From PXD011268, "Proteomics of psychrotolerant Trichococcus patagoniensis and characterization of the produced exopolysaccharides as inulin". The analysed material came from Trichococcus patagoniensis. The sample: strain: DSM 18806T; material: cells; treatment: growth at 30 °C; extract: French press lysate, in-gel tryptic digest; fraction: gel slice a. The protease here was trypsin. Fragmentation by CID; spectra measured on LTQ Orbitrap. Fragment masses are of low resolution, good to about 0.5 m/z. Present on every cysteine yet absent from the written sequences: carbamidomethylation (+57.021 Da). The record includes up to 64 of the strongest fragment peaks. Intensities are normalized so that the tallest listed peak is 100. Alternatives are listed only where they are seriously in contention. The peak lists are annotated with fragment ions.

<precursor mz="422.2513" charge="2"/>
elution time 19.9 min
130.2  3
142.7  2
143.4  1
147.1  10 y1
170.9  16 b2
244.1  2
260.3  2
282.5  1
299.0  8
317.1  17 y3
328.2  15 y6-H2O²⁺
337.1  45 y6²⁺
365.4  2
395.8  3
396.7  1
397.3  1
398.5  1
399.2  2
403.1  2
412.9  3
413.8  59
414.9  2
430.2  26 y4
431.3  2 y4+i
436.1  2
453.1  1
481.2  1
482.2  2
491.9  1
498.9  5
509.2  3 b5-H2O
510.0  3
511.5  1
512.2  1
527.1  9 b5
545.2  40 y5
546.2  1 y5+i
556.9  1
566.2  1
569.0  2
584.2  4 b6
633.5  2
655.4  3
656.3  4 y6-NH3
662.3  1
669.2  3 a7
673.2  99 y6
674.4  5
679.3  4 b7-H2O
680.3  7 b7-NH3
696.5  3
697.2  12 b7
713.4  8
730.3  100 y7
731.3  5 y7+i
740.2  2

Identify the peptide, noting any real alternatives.
LGQDIGIK (0.99)

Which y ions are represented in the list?
y1, y3, y4, y5, y6 and y7.

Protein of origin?
Aldehyde-alcohol dehydrogenase (C8U37_1337, A0A2T5I843), residues 808 to 815.

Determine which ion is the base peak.
The signal at m/z 730.3 is annotated y7: the last 7 residues (GQDIGIK), charge 1+.

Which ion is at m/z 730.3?
The ion y7 gives the peak at m/z 730.3; it corresponds to the last 7 residues (GQDIGIK), charge 1+.